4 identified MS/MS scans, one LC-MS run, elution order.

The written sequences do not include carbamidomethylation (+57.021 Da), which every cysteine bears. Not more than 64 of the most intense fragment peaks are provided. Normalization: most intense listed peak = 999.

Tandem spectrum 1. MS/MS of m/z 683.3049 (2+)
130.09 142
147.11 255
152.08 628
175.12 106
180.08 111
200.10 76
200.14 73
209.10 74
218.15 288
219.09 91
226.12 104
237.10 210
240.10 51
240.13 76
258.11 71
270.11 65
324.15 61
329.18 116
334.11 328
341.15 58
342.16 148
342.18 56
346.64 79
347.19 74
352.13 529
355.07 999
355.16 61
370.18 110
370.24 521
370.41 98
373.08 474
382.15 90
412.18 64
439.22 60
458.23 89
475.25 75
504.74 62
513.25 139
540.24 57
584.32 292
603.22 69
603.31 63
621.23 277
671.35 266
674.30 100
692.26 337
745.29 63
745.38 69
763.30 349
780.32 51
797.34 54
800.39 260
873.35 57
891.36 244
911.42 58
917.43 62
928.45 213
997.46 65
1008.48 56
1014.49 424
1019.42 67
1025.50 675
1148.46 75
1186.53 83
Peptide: (ac)-HGDPGDAAQQEAK - 99%
Theoretical neutral mass: 1364.5957 Da
Matched intensity: 55%
Species: Homo sapiens
Measured neutral mass: 1364.595 Da
Annotated peaks: 130.09 y1-NH3, 147.11 y1, 152.08 a1, 180.08 b1, 200.10 internal AQ, 200.14 y2-H2O, 209.10 a2, 218.15 y2, 219.09 b2-H2O, 237.10 b2, 240.10 internal QE-H2O, 258.11 internal QE, 270.11 internal GDP, 329.18 y3-H2O, 334.11 b3-H2O, 341.15 internal PGDA, 346.64 b7 2+, 347.19 y3, 352.13 b3, 382.15 b8 2+, 412.18 internal PGDAA, 458.23 y4-NH3, 475.25 y4, 540.24 internal PGDAAQ, 603.22 b6-H2O, 603.31 y5, 621.23 b6, 674.30 prec-H2O 2+, 692.26 b7, 745.29 b8-H2O, 745.38 y7, 763.30 b8, 873.35 b9-H2O, 891.36 b9, 917.43 y9, 997.46 y10-NH3, 1014.49 y10, 1019.42 b10, 1148.46 b11, 1186.53 y12

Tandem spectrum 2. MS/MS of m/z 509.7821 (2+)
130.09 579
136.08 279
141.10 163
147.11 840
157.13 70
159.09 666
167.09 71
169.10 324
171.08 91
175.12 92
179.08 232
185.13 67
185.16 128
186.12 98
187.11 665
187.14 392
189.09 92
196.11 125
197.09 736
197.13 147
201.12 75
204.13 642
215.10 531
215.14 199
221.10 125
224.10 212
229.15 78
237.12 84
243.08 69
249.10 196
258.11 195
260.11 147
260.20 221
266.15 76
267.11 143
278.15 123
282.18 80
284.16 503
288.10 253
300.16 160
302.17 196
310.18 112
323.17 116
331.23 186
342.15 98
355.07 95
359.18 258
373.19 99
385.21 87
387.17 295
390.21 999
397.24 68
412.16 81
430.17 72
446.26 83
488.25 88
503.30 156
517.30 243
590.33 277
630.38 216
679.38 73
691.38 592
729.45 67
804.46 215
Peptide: (ac)-ATITSLWGK - 99%
Theoretical neutral mass: 1017.5495 Da
Matched intensity: 61%
Measured neutral mass: 1017.550 Da
Annotated peaks: 130.09 y1-NH3, 147.11 y1, 159.09 imm W, 171.08 internal TS-H2O, 186.12 y2-H2O, 187.11 a2, 187.14 internal TI-CO, 189.09 internal TS, 197.09 b2-H2O, 197.13 internal TI-H2O, 201.12 internal SL, 204.13 y2, 215.10 b2, 215.14 internal TI, 284.16 internal ITS-H2O, 302.17 internal ITS, 310.18 b3-H2O, 373.19 y3-NH3, 390.21 y3, 488.25 internal TSLW, 503.30 y4, 590.33 y5, 691.38 y6, 804.46 y7

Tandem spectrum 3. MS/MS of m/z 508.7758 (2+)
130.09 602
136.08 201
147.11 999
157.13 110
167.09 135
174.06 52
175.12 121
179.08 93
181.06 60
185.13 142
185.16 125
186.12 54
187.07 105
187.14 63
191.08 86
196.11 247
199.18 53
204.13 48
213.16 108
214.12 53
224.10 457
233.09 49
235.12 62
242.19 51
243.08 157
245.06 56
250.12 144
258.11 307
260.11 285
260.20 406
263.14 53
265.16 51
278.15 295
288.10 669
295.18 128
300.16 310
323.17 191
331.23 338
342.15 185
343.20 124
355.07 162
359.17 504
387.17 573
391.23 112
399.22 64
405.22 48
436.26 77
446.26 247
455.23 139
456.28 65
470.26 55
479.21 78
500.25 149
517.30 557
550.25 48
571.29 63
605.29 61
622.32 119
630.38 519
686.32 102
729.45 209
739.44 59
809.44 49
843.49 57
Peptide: (ac)-MNVLADALK - 99%
Theoretical neutral mass: 1015.5372 Da
Matched intensity: 65%
Species: Homo sapiens
Measured neutral mass: 1015.537 Da
Annotated peaks: 130.09 y1-NH3, 147.11 y1, 157.13 internal LA-CO, 174.06 b1, 185.13 internal LA, 185.16 internal VL-CO, 186.12 internal NV-CO, 187.07 internal AD, 213.16 internal VL, 214.12 internal NV, 242.19 y2-H2O, 258.11 internal ADA, 260.11 a2, 260.20 y2, 288.10 b2, 300.16 internal LAD, 331.23 y3, 359.17 a3, 387.17 b3, 399.22 internal VLAD, 446.26 y4, 500.25 b4, 517.30 y5, 571.29 b5, 630.38 y6, 686.32 b6, 729.45 y7, 843.49 y8

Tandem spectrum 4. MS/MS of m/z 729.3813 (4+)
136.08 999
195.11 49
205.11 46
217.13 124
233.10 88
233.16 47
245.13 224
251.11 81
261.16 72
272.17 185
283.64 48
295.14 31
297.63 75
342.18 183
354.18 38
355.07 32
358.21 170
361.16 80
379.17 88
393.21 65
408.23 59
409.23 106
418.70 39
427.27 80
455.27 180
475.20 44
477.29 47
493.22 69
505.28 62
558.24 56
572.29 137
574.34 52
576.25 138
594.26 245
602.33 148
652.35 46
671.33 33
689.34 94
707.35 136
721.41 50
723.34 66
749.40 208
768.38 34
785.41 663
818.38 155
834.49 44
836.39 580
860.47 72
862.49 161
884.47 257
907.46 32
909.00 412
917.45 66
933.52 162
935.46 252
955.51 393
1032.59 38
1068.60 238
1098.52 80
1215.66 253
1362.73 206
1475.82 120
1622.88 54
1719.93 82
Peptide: (ac)-AHQNTLEVYPPFLFFLAVGGVYHPR - 99%
Theoretical neutral mass: 2913.4966 Da
Matched intensity: 90%
Species: Homo sapiens
Measured neutral mass: 2913.496 Da
Annotated peaks: 136.08 imm Y, 195.11 internal PP, 217.13 internal PF-CO, 233.10 b2-H2O, 233.16 internal FL-CO, 245.13 internal PF, 251.11 b2, 261.16 internal FL, 272.17 y2, 295.14 internal FF, 297.63 b5 2+, 342.18 internal PPF, 354.18 b6 2+, 358.21 internal PFL, 361.16 b3-H2O, 379.17 b3, 393.21 y7 2+, 408.23 internal FLF, 409.23 y3, 418.70 b7 2+, 455.27 internal PPFL, 475.20 b4-H2O, 493.22 b4, 505.28 internal PFLF, 572.29 y4, 576.25 b5-H2O, 594.26 b5, 602.33 internal PPFLF, 652.35 internal PFLFF, 689.34 b6-H2O, 707.35 b6, 749.40 internal PPFLFF, 768.38 y7-NH3, 785.41 y7, 818.38 b7-H2O, 836.39 b7, 860.47 y15 2+, 884.47 y8, 907.46 a8, 909.00 y16 2+, 917.45 b8-H2O, 935.46 b8, 955.51 y9, 1068.60 y10, 1098.52 b9, 1215.66 y11, 1362.73 y12, 1475.82 y13, 1622.88 y14, 1719.93 y15

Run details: The biological source of the sample is Homo sapiens. Recorded for this sample: clinical group: histologically normal; time: fetal; material: heart; extract: SDS-PAGE gel protein fractionation; method: gel fractionation, LTQ Orbitrap Velos; fraction: 23. Proteolytic enzyme: trypsin. The method of fragmentation was HCD.